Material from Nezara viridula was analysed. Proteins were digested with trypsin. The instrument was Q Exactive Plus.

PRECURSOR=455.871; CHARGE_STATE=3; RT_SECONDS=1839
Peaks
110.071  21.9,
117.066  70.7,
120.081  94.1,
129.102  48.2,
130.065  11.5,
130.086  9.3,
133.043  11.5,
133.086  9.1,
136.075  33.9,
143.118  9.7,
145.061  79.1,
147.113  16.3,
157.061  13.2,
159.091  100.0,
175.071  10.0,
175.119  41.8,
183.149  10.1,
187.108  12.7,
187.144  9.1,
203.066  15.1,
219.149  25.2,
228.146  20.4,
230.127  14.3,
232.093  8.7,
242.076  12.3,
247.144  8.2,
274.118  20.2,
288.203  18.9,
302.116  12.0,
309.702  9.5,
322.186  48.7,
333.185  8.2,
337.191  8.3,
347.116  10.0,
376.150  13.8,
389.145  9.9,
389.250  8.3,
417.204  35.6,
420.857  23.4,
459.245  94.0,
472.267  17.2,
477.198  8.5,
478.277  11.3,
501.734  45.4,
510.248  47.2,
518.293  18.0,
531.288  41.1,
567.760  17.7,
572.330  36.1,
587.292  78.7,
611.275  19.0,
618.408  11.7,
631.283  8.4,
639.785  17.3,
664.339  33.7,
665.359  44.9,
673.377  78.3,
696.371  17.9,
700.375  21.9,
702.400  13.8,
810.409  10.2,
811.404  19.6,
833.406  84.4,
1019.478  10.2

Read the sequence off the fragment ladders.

Precursor record: m/z 455.871 | charge 3+ | neutral mass 1364.591 Da.

In the y series, reading runs from the C-terminus and begins at water plus a proton (19.018):
y1 175.119: +156.101 = R
y2 322.186: +147.067 = F
y3 459.245: +137.059 = H
y4 572.330: +113.085 = L/I
y5 673.377: +101.047 = T
y6 833.406: +160.029 = C(+57.02)
y7 1019.478: +186.072 = W
Delta (MH+ - last y): 346.12 = a gap that may be C(+57.02) + W (this step gives no order)

From a start of one proton (1.007), the b ions read from the N-terminal end:
b2 145.061: +144.054 = a gap that may be G + S (this step gives no order)
b3 232.093: +87.032 = S
b4 347.116: +115.023 = D

Reading, N- to C-terminus: [144.054]SDWC(+57.02)TLHFR (unresolved stretches are given as masses). L = Leu or Ile.

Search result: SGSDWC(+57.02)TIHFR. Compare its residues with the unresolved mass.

144.054: SG, 144.053 by calculation
Calculated mass 1364.593 Da; observed 1364.591 Da.

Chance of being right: 0.99
Labelled peaks: 175.119 y1 | 322.186 y2 | 459.245 y3 | 230.127 y3^2 | 572.330 y4 | 673.377 y5 | 337.191 y5^2 | 833.406 y6 | 417.204 y6^2 | 1019.478 y7 | 510.248 y7^2 | 567.760 y8^2 | 611.275 y9^2 | 639.785 y10^2 | 145.061 b2 | 232.093 b3 | 347.116 b4 | 501.734 y7-NH3^2 | 117.066 a2 | 175.071 internal SD-CO | 203.066 internal SD | 389.145 internal SDW | 110.071 H immonium | 120.081 F immonium | 133.043 C(cam) immonium | 159.091 W immonium